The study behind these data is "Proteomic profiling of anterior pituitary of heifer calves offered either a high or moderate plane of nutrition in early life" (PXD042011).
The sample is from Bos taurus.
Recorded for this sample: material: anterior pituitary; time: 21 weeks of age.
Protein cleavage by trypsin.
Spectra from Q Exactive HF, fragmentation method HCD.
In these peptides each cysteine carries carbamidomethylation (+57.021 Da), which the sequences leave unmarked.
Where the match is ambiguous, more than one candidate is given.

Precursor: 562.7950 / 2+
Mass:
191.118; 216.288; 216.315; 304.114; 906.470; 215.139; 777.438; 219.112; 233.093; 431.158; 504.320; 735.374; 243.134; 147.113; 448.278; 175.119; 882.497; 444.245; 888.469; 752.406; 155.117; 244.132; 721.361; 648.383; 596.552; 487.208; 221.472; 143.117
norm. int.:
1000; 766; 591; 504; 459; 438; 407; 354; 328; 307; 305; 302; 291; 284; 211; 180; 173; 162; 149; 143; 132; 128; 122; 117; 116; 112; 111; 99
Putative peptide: AFEESLSTLK
Conf.: very high, 99%
Other candidates: nothing close
PTMs: none
Monoisotopic mass: 1123.5761 Da
Error: -0.6 ppm
Matched intensity: 36%
Cleavages seen: 5 of 9
Precursor neutral mass: 1123.575 Da
Residues whose order the peaks leave open: A1-F2, S5-L6, S7-L9
Fragment assignments: [(147.113, "y1"), (191.118, "a2"), (219.112, "b2"), (448.278, "y4"), (648.383, "y6"), (777.438, "y7"), (888.469, "y8-18"), (906.470, "y8")]